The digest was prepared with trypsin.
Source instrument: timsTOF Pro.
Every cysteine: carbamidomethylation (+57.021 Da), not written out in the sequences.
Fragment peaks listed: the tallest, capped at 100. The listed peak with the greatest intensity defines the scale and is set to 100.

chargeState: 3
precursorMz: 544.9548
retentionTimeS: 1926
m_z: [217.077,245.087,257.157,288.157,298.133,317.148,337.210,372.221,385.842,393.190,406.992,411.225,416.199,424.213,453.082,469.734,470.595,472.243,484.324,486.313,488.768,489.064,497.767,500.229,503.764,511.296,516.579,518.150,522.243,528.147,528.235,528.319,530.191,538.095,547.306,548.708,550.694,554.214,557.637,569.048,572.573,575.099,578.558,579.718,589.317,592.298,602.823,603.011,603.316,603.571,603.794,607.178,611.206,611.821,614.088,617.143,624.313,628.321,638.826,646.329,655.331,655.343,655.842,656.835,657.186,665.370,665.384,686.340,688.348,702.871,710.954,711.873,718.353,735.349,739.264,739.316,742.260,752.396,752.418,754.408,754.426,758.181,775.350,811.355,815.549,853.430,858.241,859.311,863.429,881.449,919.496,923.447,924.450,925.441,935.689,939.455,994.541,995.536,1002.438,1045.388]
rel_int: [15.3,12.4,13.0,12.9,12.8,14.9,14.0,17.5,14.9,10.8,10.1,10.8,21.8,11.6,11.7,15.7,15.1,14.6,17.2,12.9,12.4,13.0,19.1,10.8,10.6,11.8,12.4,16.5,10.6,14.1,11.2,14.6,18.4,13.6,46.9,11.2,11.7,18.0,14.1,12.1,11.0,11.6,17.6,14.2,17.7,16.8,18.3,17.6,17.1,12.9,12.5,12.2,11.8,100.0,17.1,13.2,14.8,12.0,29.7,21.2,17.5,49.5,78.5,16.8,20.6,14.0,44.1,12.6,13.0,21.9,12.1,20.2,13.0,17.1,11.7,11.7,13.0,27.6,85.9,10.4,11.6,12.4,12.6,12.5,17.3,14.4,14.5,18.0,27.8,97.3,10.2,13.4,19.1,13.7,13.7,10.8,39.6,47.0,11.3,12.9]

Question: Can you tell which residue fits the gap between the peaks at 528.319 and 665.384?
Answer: The gap comes to 137.065. The residue that fits is histidine (H), residue mass 137.059.

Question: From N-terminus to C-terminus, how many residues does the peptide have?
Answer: Number of residues: 14.

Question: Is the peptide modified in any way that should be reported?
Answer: Yes, cyclisation to pyroglutamate on the N-terminus.

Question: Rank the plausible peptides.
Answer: (pyro)-QVLSEVIESHRPQK [99%]

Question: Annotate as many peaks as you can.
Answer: y2-H2O (257.16), y3 (372.22), b4 (411.23), y8-H2O^2 (488.77), y8^2 (497.77), y4-NH3 (511.30), b5-H2O (522.24), y4 (528.32), y9^2 (547.31), y10-H2O^2 (602.82), y10-NH3^2 (603.32), y10^2 (611.82), y11-H2O^2 (646.33), y11^2 (655.34), y11^2 M+1 (655.84), y5 (665.38), y12-H2O^2 (702.87), y12^2 (711.87), b7 (752.42), b8-H2O (863.43), b8 (881.45), y8 (994.54), y8 M+1 (995.54)